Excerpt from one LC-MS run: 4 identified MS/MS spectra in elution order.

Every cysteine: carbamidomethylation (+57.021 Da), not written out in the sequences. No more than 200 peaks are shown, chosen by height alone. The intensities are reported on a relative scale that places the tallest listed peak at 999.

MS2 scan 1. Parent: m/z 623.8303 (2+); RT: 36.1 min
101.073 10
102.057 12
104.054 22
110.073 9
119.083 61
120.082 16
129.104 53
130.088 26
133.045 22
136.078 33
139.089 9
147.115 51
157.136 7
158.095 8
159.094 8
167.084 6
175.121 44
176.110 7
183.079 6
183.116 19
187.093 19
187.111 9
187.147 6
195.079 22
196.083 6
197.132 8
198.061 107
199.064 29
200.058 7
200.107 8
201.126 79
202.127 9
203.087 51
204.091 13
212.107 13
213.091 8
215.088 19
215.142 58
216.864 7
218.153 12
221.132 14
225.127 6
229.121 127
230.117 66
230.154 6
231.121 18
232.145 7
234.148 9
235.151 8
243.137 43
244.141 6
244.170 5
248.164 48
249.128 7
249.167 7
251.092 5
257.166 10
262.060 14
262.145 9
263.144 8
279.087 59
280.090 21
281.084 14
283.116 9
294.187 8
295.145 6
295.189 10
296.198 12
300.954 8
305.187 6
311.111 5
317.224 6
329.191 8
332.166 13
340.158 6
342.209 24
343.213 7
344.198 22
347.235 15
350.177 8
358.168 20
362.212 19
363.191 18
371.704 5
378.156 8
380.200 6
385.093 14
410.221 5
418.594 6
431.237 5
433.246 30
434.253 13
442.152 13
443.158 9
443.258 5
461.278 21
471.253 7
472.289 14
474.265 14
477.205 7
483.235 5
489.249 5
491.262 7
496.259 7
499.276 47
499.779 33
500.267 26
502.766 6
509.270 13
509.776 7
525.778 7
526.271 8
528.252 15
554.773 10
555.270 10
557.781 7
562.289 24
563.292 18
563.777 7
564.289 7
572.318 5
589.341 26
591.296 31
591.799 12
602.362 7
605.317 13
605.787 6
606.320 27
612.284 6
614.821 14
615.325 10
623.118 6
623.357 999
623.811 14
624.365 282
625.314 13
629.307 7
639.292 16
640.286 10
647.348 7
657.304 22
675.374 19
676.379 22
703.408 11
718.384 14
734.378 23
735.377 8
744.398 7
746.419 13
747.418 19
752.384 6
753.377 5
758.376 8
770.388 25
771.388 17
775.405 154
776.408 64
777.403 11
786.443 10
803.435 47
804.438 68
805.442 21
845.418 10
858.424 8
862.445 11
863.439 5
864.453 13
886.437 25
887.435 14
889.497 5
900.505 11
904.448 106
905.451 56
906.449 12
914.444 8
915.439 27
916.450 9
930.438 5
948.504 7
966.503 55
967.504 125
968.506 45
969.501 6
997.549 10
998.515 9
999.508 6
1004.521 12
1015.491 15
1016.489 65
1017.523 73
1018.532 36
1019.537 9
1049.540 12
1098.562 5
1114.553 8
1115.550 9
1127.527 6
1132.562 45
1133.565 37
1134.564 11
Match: IDIEGEQNVTK selected as M+1
Match confidence: almost certain, 99%
Runners-up: -
Molecular formula: C52H88N14O21 | Bond coverage: 10 of 10 | Precursor neutral mass: 1245.646 Da (M+1 peak) | Residues the ladder does not order: none
Ion assignments: 775.405 y7, 229.121 b2, 904.448 y8, 201.126 a2, 776.408 y7 isotope, 905.451 y8 isotope, 129.104 y1-H2O, 147.115 y1, 248.164 y2, 1132.562 y10, 1133.565 y10 isotope, 500.267 y9-H2O++, 589.341 y5, 130.088 y1-NH3, 886.437 y8-H2O, 342.209 b3, 461.278 y4, 358.168 int. DIE, 347.235 y3, 718.384 y6, 887.435 y8-H2O isotope, 509.270 y9++, 906.449 y8 2nd isotope, 102.057 imm. E, 1134.564 y10 2nd isotope, 101.073 imm. Q, 1115.550 y10-H2O isotope, 202.127 a2 isotope, 758.376 y7-NH3, 1114.553 y10-H2O, 471.253 b4, 509.776 y9++ isotope, 343.213 b3 isotope, 249.167 y2 isotope, 557.781 y10-H2O++, 230.154 y2-H2O, 443.258 a4

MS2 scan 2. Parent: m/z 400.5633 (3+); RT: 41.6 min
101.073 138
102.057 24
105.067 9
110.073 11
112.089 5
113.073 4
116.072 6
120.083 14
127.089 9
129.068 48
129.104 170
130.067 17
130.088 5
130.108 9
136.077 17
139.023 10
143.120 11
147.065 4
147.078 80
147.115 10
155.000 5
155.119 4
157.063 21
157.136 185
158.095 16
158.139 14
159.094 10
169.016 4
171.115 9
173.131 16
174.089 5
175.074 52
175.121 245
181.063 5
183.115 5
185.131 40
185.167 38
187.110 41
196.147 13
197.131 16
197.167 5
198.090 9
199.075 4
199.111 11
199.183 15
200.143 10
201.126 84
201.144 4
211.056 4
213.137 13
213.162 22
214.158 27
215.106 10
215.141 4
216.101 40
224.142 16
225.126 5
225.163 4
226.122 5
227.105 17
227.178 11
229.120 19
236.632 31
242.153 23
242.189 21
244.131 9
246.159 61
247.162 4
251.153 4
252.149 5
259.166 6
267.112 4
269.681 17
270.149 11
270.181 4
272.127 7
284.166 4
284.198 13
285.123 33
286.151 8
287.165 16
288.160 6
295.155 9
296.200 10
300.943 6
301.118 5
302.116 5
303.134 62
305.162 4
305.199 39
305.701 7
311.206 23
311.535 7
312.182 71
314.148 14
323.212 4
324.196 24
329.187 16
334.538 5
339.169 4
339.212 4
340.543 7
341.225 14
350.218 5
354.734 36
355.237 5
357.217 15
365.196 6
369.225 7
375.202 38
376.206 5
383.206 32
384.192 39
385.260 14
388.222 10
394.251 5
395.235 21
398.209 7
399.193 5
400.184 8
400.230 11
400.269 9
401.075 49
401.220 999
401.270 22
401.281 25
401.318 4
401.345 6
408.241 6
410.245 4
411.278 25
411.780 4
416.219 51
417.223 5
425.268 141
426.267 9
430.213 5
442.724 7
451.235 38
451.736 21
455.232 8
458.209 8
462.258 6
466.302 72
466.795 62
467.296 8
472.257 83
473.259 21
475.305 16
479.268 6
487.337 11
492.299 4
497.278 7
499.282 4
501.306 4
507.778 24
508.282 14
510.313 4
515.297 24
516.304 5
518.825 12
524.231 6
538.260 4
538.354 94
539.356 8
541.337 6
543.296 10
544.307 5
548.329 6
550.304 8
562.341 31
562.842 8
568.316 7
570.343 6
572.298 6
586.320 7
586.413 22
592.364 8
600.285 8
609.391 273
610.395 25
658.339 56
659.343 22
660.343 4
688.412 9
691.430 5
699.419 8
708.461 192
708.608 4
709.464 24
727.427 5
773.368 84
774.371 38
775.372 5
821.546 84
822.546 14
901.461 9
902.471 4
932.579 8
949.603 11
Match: AILKDWPEAR selected as M+1
Match confidence: almost certain, 99%
Runners-up: -
Molecular formula: C55H87N15O15 | Bond coverage: 8 of 9 | Precursor neutral mass: 1198.668 Da (M+1 peak) | Residues the ladder does not order: A1-I2
Ion assignments: 175.121 y1, 157.136 a2, 773.368 y6, 472.257 y4, 246.159 y2, 658.339 y5, 185.131 b2, 375.202 y3, 451.235 y7++, 774.371 y6 isotope, 236.632 y4++, 507.778 y8++, 102.057 imm. E, 659.343 y5 isotope, 451.736 y7++ isotope, 473.259 y4 isotope, 158.095 y1-NH3, 357.217 int. LKD, 508.282 y8++ isotope, 158.139 a2 isotope, 400.230 precursor+++, 159.094 imm. W, 543.296 int. LKDW, 901.461 y7, 455.232 y4-NH3, 442.724 y7-NH3++, 541.337 b5, 376.206 y3 isotope, 775.372 y6 2nd isotope, 430.213 int. KDW, 727.427 b6, 112.089 imm. R-NH3, 247.162 y2 isotope, 902.471 y7 isotope, 660.343 y5 2nd isotope

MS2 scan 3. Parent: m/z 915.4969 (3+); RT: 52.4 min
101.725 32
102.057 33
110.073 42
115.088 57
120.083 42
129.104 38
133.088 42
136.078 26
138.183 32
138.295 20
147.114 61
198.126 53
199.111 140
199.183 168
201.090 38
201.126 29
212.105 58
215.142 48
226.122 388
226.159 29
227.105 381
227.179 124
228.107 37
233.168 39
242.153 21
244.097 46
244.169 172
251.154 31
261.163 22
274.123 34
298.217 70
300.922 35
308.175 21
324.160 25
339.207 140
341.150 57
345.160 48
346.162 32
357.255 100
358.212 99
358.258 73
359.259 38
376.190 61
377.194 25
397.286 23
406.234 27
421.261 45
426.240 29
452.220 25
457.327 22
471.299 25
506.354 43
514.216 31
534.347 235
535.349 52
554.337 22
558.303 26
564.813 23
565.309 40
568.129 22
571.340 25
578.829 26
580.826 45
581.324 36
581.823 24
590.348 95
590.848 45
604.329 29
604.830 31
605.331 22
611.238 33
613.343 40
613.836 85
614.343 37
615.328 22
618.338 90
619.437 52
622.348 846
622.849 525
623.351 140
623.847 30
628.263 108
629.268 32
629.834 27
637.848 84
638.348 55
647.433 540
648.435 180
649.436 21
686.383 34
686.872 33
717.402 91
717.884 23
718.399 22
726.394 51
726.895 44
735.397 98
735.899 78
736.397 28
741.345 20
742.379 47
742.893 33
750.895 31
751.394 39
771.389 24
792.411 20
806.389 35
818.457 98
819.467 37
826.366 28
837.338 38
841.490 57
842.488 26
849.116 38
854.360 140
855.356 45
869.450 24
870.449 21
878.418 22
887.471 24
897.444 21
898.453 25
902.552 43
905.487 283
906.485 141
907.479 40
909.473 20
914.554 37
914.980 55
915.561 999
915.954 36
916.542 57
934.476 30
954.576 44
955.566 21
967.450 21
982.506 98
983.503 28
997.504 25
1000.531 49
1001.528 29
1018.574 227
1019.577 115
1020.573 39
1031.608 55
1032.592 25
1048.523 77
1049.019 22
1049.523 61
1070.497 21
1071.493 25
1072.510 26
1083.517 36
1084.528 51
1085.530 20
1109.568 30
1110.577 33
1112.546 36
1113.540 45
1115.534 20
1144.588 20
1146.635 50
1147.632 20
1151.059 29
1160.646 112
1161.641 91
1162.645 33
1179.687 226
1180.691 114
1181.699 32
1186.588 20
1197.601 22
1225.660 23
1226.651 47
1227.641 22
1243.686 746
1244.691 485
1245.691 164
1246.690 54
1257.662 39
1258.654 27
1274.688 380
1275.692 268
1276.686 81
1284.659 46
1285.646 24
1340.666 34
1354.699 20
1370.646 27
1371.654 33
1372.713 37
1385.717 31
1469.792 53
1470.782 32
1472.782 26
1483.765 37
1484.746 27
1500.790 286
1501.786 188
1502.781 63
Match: IIAVHIPGTEENPEPQLSTVM[+15.9949]INPK selected as M+1
Match confidence: almost certain, 99%
Runners-up: -
Molecular formula: C121H199N31O39S | Bond coverage: 21 of 24 | Precursor neutral mass: 2743.469 Da (M+1 peak) | Residues the ladder does not order: P7-T9
Ion assignments: 622.348 y11++, 1243.686 y11, 647.433 b6, 622.849 y11++ isotope, 1244.691 y11 isotope, 226.122 int. PQ, 227.105 int. PE, 1274.688 b12, 1500.790 b14, 905.487 y8, 1275.692 b12 isotope, 534.347 b5, 1018.574 y9, 1179.687 y11-CH4SO, 1501.786 b14 isotope, 648.435 b6 isotope, 244.169 y2, 199.183 a2, 1245.691 y11 2nd isotope, 906.485 y8 isotope, 623.351 y11++ 2nd isotope, 339.207 int. PQL, 199.111 int. PE-CO, 227.179 b2, 1019.577 y9 isotope, 1180.691 y11-CH4SO isotope, 1160.646 b11, 628.263 int. PGTEEN, 358.212 y3, 818.457 y7, 735.397 y13++, 590.348 y11-CH4SO++, 717.402 y6, 1161.641 b11 isotope, 618.338 y5, 613.836 y11-NH3++, 637.848 b12++, 1276.686 b12 2nd isotope, 735.899 y13++ isotope, 298.217 b3, 1502.781 b14 2nd isotope, 147.114 y1, 212.105 int. NP, 341.150 int. ENP, 841.490 y8-CH4SO, 638.348 b12++ isotope, 1031.608 b10, 1246.690 a12, 1469.792 y13, 198.126 int. PQ-CO, 535.349 b5 isotope, 619.437 a6, 726.394 y13-H2O++, 1146.635 y10, 742.379 b14-NH3++, 1226.651 y11-NH3, 244.097 int. EN, 580.826 b11++, 590.848 y11-CH4SO++ isotope, 421.261 int. IAVH, 954.576 y9-CH4SO, 726.895 y13-H2O++ isotope, 506.354 a5, 902.552 b9, 110.073 imm. H, 613.343 y11-H2O++, 565.309 y10-NH3++, 1257.662 b12-NH3, 1020.573 y9 2nd isotope, 751.394 b14++ isotope, 129.104 y1-H2O, 228.107 int. PE isotope, 1483.765 b14-NH3, 819.467 y7 isotope, 614.343 y11-NH3++ isotope, 581.324 b11++ isotope, 686.383 b13++, 1162.645 b11 2nd isotope, 102.057 imm. E, 686.872 y12++, 1181.699 y11-CH4SO 2nd isotope, 629.268 int. PGTEEN isotope, 1470.782 y13 isotope, 750.895 b14++, 251.154 int. HI, 623.847 y11++ 3rd isotope, 201.126 int. LS, 426.240 int. PQLS, 226.159 y2-H2O, 736.397 y13++ 2nd isotope, 842.488 y8-CH4SO isotope, 324.160 int. PEP, 452.220 int. PEPQ, 471.299 y4, 887.471 y8-H2O, 581.823 b11++ 2nd isotope, 397.286 b4, 564.813 y10-H2O++, 718.399 y6 isotope, 554.337 y5-CH4SO, 649.436 b6 2nd isotope, 308.175 int. AVH, 242.153 int. QL, 1147.632 y10 isotope, 792.411 y14++

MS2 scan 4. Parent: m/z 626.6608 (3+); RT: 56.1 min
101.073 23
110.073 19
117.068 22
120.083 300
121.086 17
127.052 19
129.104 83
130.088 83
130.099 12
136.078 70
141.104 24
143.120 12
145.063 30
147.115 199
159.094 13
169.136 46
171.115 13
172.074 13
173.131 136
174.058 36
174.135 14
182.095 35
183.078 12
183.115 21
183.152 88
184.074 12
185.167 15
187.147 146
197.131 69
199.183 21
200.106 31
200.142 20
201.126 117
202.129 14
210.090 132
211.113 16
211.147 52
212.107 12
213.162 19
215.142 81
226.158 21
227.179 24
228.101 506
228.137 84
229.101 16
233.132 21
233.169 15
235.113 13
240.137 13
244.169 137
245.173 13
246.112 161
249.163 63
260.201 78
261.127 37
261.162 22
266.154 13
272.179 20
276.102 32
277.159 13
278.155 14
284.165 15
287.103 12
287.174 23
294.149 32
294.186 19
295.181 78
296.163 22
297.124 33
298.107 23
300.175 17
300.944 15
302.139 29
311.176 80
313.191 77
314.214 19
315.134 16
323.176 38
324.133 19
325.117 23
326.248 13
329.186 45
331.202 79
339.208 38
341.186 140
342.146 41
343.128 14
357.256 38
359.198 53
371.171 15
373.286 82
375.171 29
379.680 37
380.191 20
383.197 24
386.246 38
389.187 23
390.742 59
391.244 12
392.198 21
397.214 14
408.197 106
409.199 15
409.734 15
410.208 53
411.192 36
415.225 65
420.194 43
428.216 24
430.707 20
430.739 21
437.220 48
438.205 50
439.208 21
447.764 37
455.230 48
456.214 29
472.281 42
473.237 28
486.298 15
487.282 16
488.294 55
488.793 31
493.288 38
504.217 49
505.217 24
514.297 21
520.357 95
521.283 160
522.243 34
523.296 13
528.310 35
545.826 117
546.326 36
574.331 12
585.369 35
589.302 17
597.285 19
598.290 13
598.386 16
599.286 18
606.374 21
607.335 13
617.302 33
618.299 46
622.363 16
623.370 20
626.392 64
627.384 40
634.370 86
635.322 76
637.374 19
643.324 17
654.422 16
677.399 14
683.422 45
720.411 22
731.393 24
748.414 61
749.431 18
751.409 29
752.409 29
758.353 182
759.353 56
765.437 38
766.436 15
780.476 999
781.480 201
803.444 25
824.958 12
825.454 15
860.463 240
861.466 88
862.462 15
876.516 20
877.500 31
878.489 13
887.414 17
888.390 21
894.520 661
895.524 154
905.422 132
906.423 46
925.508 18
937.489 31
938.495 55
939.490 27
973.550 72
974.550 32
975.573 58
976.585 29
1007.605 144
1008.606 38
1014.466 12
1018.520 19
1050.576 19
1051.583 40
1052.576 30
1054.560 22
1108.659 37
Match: KGTGQGNDFLGW[+31.9898]IDLPK
Match confidence: highly likely, 90%
Runners-up: -
Molecular formula: C84H128N22O27 | Precursor error: +15.2 ppm | Bond coverage: 11 of 16 | Precursor neutral mass: 1876.961 Da | Residues the ladder does not order: K1-T3, G4-N7
Ion assignments: 120.083 imm. F, 860.463 y7, 147.115 y1, 758.353 b8, 244.169 y2, 905.422 b9, 861.466 y7 isotope, 129.104 y1-H2O, 130.088 y1-NH3, 973.550 y8, 759.353 b8 isotope, 455.230 b5-NH3, 906.423 b9 isotope, 472.281 y4, 357.256 y3, 379.680 b8++, 585.369 y5, 974.550 y8 isotope, 939.490 precursor++, 803.444 y6, 101.073 imm. Q, 287.174 b3, 226.158 y2-H2O, 888.390 b9-NH3, 430.739 y7++, 121.086 imm. F isotope, 887.414 b9-H2O, 643.324 b7, 487.282 y8++, 371.171 b8-NH3++, 862.462 y7 2nd isotope, 245.173 y2 isotope, 159.094 imm. W

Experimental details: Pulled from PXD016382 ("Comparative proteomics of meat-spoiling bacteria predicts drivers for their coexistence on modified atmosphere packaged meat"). Experimental condition: material: bacterial cells; medium: meat simulation medium; time: exponential growth phase. Digest: trypsin. Spectra were acquired by HCD fragmentation; the instrument was Q Exactive HF-X.